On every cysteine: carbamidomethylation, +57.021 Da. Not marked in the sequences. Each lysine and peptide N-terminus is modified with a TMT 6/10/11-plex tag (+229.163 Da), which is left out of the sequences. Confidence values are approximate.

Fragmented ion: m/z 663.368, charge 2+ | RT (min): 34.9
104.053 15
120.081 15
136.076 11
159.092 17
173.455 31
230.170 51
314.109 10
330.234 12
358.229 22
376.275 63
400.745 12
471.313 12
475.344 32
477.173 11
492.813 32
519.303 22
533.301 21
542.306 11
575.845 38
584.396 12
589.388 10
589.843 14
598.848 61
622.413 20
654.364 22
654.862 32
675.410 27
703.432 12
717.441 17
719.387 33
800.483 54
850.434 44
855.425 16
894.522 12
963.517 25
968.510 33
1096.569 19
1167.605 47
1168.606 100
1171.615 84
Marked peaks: no assignments
Leading candidate: not identified
Measured neutral mass: 1324.721 Da

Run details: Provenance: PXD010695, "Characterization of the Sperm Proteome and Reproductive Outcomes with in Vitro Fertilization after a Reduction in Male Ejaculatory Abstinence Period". The analysed material came from Homo sapiens. Digested with trypsin. MS instrument: Orbitrap Fusion | fragmentation: HCD.